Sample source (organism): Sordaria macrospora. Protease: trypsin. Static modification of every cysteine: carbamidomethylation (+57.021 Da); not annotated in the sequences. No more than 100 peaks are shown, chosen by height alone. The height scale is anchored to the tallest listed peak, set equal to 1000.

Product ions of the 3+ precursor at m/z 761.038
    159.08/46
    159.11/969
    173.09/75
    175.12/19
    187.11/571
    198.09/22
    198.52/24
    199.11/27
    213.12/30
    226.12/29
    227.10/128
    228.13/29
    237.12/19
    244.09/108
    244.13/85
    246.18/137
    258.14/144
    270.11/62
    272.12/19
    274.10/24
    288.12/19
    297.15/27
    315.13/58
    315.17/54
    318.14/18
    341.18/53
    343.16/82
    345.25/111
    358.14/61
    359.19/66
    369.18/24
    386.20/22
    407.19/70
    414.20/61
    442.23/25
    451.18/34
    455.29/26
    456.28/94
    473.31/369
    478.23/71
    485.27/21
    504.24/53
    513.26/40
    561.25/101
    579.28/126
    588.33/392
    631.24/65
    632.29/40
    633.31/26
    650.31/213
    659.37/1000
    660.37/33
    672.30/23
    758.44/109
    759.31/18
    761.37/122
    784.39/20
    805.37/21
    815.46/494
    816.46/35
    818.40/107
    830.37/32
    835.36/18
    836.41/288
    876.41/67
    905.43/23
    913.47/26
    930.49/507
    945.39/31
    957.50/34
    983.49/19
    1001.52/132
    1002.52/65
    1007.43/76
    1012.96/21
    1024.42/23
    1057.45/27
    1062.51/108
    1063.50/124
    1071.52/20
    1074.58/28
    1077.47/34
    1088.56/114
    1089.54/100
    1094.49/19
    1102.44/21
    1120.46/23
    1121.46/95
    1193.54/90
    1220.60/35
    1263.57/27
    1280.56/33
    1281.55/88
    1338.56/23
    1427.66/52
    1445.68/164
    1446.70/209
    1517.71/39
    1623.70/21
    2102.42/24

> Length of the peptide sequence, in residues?
22 residues.

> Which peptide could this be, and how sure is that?
SVATYDKAPEMSADGVAN[Deamidated]QVVK
Match confidence: confident, 99%

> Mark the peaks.
- y6, 659.37
- a2, 159.11
- b2, 187.11
- y9, 930.49
- y8, 815.46
- y5, 588.33
- y4, 473.31
- b8, 836.41
- y14, 1445.68
- b3, 258.14
- y2, 246.18
- y10, 1001.52
- int PE, 227.10
- y11, 1088.56
- y3, 345.25
- y7, 758.44
- int N[Deamidated]Q, 244.09
- b10, 1062.51
- b8-H2O, 818.40
- y4-NH3, 456.28
- b11, 1193.54
- int DK, 244.13
- int N[Deamidated]QV, 343.16
- int AT, 173.09
- int YDKA, 478.23
- int YDK, 407.19
- b4, 359.19
- int PEMSAD, 631.24
- int PEM, 358.14
- int VAN[Deamidated]Q, 414.20
- int AN[Deamidated]Q, 315.13
- int DKA, 315.17
- b4-H2O, 341.18
- b5-H2O, 504.24
- int SA, 159.08
- y8 isotope, 816.46
- int ATYD, 451.18
- y6 isotope, 660.37
- int QV, 228.13
- int PE-CO, 199.11
- y9-NH3, 913.47
- y4-H2O, 455.29
- int N[Deamidated]QVV, 442.23
- int SAD, 274.10
- y11-NH3, 1071.52
- int DGV, 272.12

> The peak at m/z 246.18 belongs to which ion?
Ion y2 is the peak at m/z 246.18: the last 2 residues (VK), charge 1+.

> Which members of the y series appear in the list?
y2, y3, y4, y5, y6, y7, y8, y9, y10, y11 and y14.

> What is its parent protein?
2,3-bisphosphoglycerate-independent phosphoglycerate mutase (SMACR_03693, A0A8S9A4J1), residues 368 to 389.

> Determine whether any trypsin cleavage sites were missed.
1 missed, following K7.